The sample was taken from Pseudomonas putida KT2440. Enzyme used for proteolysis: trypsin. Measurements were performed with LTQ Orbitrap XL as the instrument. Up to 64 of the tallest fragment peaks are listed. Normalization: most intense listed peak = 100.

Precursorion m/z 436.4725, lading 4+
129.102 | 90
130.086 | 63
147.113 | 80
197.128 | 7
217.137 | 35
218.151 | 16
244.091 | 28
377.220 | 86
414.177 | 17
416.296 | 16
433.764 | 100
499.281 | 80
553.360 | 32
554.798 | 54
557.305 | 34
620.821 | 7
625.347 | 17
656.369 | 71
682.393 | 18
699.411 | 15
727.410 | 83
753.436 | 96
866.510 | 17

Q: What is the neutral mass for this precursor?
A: Neutral mass = 4 × (m/z − 1.00728) = 1741.861 Da.

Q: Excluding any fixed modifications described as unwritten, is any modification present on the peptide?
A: No, none to report.

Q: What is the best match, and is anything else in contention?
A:
1. AGMTAADQMIAEHLRK [99%]

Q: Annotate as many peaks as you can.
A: y1-H2O 129.10 | y1-NH3 130.09 | y1 147.11 | DQ internal 244.09 | y6^2 377.22 | b5-H2O 414.18 | y3 416.30 | y7^2 433.76 | y8^2 499.28 | y4 553.36 | y9-NH3^2 554.80 | y10^2 620.82 | y5 682.39 | y6 753.44 | y7 866.51